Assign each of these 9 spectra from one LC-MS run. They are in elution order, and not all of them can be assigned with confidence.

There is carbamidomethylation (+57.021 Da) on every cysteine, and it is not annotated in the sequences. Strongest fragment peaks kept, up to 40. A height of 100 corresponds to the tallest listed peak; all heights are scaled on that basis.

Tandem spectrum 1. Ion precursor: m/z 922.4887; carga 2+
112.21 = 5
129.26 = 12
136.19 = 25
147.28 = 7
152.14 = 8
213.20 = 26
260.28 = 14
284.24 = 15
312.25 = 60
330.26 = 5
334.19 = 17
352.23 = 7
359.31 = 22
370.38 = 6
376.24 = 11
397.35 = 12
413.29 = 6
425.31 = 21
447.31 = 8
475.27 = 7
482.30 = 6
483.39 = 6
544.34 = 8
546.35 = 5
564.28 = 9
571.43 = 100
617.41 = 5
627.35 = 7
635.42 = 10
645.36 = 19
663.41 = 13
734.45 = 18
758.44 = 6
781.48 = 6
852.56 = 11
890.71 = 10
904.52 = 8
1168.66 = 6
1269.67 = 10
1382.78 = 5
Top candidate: no confident match

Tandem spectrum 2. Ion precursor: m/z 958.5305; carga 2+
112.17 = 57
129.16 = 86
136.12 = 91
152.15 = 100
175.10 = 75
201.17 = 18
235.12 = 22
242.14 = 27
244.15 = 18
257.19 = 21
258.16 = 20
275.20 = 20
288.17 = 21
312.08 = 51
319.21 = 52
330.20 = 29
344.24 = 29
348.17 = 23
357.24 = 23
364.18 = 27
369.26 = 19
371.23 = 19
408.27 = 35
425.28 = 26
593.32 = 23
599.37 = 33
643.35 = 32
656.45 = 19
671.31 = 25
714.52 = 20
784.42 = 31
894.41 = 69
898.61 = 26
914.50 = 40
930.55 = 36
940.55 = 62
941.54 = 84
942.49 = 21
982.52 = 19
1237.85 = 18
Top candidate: VEKITLNMGVGEAIADKK
Est. probability: 0.60
Ion assignments:
129.16 y1-H2O
930.55 y9
357.24 b3
257.19 y2-H2O
275.20 y2
656.45 a6
201.17 a2

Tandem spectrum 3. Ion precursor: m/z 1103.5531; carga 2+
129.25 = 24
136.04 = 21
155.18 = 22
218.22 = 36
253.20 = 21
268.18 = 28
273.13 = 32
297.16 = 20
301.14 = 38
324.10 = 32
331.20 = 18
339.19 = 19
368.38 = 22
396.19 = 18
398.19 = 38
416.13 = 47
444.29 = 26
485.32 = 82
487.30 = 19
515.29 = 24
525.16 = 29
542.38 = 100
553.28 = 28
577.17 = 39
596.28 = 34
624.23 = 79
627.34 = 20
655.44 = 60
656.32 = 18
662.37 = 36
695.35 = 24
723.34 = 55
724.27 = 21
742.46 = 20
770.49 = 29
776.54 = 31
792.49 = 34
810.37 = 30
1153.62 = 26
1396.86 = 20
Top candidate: HYDHAVSPMDVALDIGPGLAK
Est. probability: 0.99
Chemical formula: C98H152N26O30S
Monoisotopic mass: 2205.0888 Da
From protein: Threonine--tRNA ligase (thrS, Q8XE27)
Ion assignments:
542.38 y6
485.32 y5
624.23 b5
655.44 y7
723.34 b6
416.13 b3
577.17 b10(2+)
398.19 b3-H2O
301.14 b2
218.22 y2
662.37 b12(2+)
596.28 a5
273.13 a2
776.54 b14(2+)
810.37 b7
525.16 a4
770.49 y8
553.28 b4
1153.62 b10
695.35 a6
136.04 immonium Y
724.27 b6 iso1
1396.86 y14
742.46 y15(2+)
331.20 y3
656.32 y7 iso1

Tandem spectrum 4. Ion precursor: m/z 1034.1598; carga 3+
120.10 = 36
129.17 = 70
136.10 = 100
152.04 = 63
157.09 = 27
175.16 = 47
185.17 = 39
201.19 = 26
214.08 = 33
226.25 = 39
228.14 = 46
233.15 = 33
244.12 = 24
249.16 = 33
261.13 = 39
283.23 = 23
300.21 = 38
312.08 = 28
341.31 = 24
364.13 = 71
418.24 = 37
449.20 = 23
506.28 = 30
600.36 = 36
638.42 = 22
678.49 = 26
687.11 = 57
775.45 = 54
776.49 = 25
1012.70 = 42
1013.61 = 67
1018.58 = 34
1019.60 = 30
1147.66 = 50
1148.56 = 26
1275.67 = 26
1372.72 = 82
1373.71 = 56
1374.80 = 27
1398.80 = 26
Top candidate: TM(ox)DIGGDKELPYMNFPKEENPFLGWR
Est. probability: 0.90
Chemical formula: C140H206N34O42S2
Monoisotopic mass: 3099.4470 Da
From protein: Phosphoenolpyruvate-protein phosphotransferase (ptsI, P08839)
Ion assignments:
136.10 immonium Y
1372.72 y11
364.13 b3
687.11 y11(2+)
1373.71 y11 iso1
775.45 y6
1147.66 y9
175.16 y1
418.24 y3
120.10 immonium F
1018.58 y8
249.16 b2
506.28 a5
157.09 y1-H2O
1148.56 y9 iso1
1275.67 y10
678.49 y5
776.49 y6 iso1
449.20 a4
638.42 y10(2+)

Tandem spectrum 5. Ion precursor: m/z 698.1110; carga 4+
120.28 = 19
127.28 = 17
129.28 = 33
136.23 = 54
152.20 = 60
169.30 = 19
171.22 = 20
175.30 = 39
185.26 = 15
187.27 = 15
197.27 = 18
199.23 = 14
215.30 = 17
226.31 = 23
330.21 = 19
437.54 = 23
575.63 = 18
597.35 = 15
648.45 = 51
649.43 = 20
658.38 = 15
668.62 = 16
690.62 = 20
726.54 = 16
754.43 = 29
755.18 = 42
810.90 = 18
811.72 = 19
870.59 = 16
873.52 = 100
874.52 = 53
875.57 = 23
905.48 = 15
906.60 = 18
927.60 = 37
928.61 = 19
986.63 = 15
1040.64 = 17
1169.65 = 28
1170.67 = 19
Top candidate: GSELDRVLGLELGADDYLPKPFNDR
Est. probability: 0.99
Chemical formula: C123H193N33O41
Monoisotopic mass: 2788.4032 Da
From protein: Transcriptional regulatory protein CpxR (cpxR, P0AE89)
Ion assignments:
873.52 y7
136.23 immonium Y
874.52 y7 iso1
648.45 y5
175.30 y1
927.60 b9
754.43 y13(2+)
1169.65 b11
437.54 y7(2+)
649.43 y5 iso1
690.62 y11(2+)
928.61 b9 iso1
1170.67 b11 iso1
120.28 immonium F
575.63 y9(2+)
810.90 y14(2+)
1040.64 b10
870.59 b8
658.38 b6
986.63 y8

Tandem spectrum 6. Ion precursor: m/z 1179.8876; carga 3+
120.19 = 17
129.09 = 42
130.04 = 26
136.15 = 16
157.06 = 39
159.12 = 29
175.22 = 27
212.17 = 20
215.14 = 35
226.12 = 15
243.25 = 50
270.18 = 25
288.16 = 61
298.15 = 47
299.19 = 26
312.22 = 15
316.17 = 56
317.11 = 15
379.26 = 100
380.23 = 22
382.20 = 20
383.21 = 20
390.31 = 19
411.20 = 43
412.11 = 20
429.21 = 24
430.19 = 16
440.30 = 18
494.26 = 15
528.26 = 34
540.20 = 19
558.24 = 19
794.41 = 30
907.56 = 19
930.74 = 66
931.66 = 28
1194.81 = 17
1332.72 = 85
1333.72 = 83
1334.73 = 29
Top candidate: EWLECSAGQFNQIDPNSTKPQSLINWDGFR
Est. probability: 0.90
Chemical formula: C156H229N43O50S
Monoisotopic mass: 3536.6419 Da
From protein: 2',3'-cyclic-nucleotide 2'-phosphodiesterase/3'-nucleotidase (cpdB, P08331)
Ion assignments:
379.26 y3
1332.72 y11
1333.72 y11 iso1
930.74 y16(2+)
288.16 a2
316.17 b2
298.15 b2-H2O
411.20 b3-H2O
157.06 y1-H2O
215.14 b3(2+)
794.41 y6
159.12 immonium W
175.22 y1
429.21 b3
380.23 y3 iso1
540.20 b4-H2O
907.56 y7
558.24 b4
120.19 immonium F
494.26 y4

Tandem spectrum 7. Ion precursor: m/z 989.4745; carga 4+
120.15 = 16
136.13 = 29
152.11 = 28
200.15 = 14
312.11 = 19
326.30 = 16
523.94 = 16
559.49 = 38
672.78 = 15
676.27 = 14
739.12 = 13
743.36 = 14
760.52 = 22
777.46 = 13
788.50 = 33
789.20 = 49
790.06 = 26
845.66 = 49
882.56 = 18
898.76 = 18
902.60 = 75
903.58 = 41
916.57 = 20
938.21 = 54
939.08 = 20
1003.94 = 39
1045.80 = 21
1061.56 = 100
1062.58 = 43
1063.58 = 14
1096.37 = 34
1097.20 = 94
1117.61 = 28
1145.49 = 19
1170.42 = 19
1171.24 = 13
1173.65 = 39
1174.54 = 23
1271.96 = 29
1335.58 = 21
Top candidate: LPLGDEYQEQLESNFADMANIGGRPGGAITAGCFLSR
Est. probability: 0.90
Chemical formula: C170H264N48O57S2
Monoisotopic mass: 3953.8676 Da
From protein: Cytosol aminopeptidase (pepA, P68768)
Ion assignments:
902.60 y18(2+)
938.21 y19(2+)
845.66 y17(2+)
789.20 y16(2+)
1003.94 y20(2+)
1173.65 b10
1096.37 y22(2+)
788.50 b7
136.13 immonium Y
1174.54 b10 iso1
760.52 y15(2+) or a7
1045.80 b9
1335.58 y26(2+)
916.57 b8
1170.42 y23(2+)
882.56 b15(2+)
120.15 immonium F

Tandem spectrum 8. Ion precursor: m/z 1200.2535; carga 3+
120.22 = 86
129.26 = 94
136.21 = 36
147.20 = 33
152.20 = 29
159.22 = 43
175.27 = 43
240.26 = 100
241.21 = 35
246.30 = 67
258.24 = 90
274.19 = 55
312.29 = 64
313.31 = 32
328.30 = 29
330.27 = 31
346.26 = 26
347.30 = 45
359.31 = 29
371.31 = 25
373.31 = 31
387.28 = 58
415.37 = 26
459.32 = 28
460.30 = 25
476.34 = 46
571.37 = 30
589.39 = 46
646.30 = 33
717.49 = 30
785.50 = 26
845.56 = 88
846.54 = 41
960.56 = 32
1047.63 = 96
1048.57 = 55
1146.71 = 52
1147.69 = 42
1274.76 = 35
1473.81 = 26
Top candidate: EQFSDGVGYSWIDTLKEVAAQQVSDQQLETAR
Est. probability: 0.90
Chemical formula: C156H240N42O56
Monoisotopic mass: 3597.7223 Da
From protein: Asparagine synthetase B [glutamine-hydrolyzing] (asnB, P22106)
Ion assignments:
240.26 b2-H2O
1047.63 y9
258.24 b2
845.56 y7
120.22 immonium F
246.30 y2
387.28 b3-H2O
1048.57 y9 iso1
1146.71 y10
589.39 y5
476.34 y4
347.30 y3
175.27 y1
159.22 immonium W
1147.69 y10 iso1
846.54 y7 iso1
136.21 immonium Y
1274.76 y11
960.56 y8
330.27 y3-NH3
717.49 y6
571.37 y5-H2O
359.31 y6(2+)
459.32 y4-NH3
1473.81 y13

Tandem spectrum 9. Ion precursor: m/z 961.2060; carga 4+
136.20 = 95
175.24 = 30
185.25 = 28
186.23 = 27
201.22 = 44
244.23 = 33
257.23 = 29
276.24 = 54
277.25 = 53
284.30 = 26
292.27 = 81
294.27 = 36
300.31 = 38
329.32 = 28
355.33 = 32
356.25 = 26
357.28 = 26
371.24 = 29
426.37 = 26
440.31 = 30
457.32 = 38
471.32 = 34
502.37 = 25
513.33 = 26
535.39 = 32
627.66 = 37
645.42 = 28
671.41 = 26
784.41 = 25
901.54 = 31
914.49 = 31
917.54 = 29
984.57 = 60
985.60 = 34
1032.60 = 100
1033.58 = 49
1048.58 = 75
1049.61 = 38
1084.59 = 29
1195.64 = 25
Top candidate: AEVMDVANAVLDGTDAVM(ox)LSAETAAGQYPSETVAAMAR
Est. probability: 0.30
Could also be: AEVMDVANAVLDGTDAVMLSAETAAGQYPSETVAAM(ox)AR, 0.25
Ion assignments for the leading candidate:
1032.60 y10
136.20 immonium Y
1033.58 y10 iso1
201.22 b2
300.31 b3
901.54 b9
175.24 y1
917.54 y9-H2O
645.42 b6
1195.64 y11
502.37 y5-NH3

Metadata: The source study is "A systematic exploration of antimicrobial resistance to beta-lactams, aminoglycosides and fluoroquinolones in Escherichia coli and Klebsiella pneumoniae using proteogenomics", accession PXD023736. The sample was sourced from Escherichia coli. Overnight Mueller-Hinton II broth cultures pelleted; lysis in deoxycholate buffer with heat and sonication, reduction, alkylation, acetone precipitation, trypsin digestion; nano-LC C18 90-min gradient, Orbitrap Fusion Lumos DDA, HCD with ion trap MS/MS. Recorded for this sample: material: cell pellet; medium: Mueller-Hinton II broth; time: overnight culture. The protein sample was treated with trypsin for digestion. The fragmentation method was HCD, and the measurements were made on Orbitrap Fusion Lumos. Fragment m/z values are accurate only to about 0.5.